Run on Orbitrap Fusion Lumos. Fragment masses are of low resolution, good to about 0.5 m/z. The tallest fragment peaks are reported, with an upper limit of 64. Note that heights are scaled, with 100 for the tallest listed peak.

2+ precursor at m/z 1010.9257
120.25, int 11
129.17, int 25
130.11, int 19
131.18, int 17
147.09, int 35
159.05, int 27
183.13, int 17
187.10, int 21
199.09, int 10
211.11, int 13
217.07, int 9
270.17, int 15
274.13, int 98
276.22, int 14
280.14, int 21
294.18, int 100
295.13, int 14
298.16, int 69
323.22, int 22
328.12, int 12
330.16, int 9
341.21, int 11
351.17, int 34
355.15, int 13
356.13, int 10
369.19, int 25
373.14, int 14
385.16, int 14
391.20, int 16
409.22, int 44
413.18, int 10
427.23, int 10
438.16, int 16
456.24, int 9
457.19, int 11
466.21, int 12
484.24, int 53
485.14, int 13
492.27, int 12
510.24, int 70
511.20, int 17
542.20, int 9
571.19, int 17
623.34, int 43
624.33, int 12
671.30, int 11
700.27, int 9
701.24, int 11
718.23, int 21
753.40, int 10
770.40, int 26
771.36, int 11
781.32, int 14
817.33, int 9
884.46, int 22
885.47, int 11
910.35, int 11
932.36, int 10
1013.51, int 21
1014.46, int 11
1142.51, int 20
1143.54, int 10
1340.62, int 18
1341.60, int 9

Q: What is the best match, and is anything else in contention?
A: [Dehydrated]-EVSADVS[Phospho]EEENFLTDFK
Conf.: 99%

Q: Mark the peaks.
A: 147.09 = y1; 294.18 = y2; 409.22 = y3; 510.24 = y4; 623.34 = y5; 770.40 = y6; 884.46 = y7; 1013.51 = y8; 1142.51 = y9; 211.11 = b2; 298.16 = b3; 369.19 = b4; 484.24 = b5; 129.17 = y1-H2O; 276.22 = y2-H2O; 391.20 = y3-H2O; 492.27 = y4-H2O; 753.40 = y6-NH3; 1340.62 = y11-H3PO4; 280.14 = b3-H2O; 351.17 = b4-H2O; 466.21 = b5-H2O; 781.32 = b8-H3PO4; 910.35 = b9-H3PO4; 183.13 = a2; 270.17 = a3; 341.21 = a4; 456.24 = a5; 485.14 = b5+i; 511.20 = y4+i; 624.33 = y5+i; 771.36 = y6+i; 885.47 = y7+i; 1014.46 = y8+i; 1143.54 = y9+i; 1341.60 = y11-H3PO4+i

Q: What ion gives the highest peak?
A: m/z 294.18 is assigned as y2, that is, the last 2 residues (FK), charge 1+.

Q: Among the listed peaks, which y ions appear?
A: y1, y2, y3, y4, y5, y6, y7, y8 and y9.